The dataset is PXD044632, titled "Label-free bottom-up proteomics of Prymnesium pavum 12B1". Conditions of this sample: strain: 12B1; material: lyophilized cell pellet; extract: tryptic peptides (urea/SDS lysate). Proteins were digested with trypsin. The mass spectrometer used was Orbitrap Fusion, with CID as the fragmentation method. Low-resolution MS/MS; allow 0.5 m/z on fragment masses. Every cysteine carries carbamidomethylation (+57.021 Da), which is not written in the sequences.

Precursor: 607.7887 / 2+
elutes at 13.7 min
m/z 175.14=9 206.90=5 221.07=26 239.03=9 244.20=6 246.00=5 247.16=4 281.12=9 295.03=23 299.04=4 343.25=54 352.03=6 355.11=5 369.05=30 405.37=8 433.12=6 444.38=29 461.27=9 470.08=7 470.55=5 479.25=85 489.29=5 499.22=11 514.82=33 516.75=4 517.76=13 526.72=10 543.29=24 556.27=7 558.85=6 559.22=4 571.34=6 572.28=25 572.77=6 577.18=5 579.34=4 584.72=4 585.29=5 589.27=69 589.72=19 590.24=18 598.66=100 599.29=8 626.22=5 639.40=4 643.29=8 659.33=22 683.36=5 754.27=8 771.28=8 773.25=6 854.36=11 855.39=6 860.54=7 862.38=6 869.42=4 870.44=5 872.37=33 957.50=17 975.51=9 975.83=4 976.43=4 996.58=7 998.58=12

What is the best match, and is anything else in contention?
ADAPSNSGATPAR [very strong]

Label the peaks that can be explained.
y1	175.14
y3	343.25
y4	444.38
y6	572.28
y7	659.33
y9	860.54
y10	957.50
y10(2+)	479.25
y11(2+)	514.82
b4	355.11
b6	556.27
b7	643.29
b9	771.28
b10	872.37
b7-NH3	626.22
b9-NH3	754.27
b10-H2O	854.36
precursor-H2O(2+)	598.66

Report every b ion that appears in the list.
b4, b6, b7, b9 and b10.